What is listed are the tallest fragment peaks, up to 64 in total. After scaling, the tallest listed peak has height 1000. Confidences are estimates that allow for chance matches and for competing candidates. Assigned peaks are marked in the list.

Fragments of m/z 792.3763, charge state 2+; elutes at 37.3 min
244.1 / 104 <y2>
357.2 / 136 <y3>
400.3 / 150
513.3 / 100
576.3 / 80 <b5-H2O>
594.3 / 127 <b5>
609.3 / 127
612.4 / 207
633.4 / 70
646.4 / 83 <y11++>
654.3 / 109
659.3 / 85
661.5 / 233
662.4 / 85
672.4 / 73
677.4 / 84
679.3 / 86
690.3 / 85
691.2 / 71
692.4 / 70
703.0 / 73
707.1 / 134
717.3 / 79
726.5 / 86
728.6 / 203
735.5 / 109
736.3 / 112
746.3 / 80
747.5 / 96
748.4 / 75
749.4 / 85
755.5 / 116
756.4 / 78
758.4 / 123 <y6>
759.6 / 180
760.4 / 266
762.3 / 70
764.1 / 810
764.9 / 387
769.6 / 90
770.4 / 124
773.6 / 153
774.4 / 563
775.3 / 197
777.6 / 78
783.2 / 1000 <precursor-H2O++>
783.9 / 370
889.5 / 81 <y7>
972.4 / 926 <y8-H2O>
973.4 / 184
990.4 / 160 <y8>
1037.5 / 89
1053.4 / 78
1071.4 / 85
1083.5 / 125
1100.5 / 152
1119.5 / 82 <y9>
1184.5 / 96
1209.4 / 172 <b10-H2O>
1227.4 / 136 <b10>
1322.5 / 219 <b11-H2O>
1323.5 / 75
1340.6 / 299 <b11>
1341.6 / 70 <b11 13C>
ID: YETAETMC[+57.0215]QILPK
Est. probability: 99%
Modifications: carbamidomethylation on C8
Molecular formula: C68H110N16O23S2
Monoisotopic mass: 1582.7371 Da
Precursor mass error: +0.6 ppm
Intensity explained: 35%
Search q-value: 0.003
Observed mass: 1582.738 Da
Cleavage: one end was not made by the enzyme
Residues whose order the peaks leave open: Y1-E2, T3-A4, C8-I10, P12-K13

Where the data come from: Conditions of this sample: run type: standard; material: synthetic tryptic peptide pool. The peptide ions were fragmented by CID; the mass spectrometer was Orbitrap Fusion ETD. MS2 resolution: low (0.5 m/z tolerance). Sample: chemically synthesised peptides.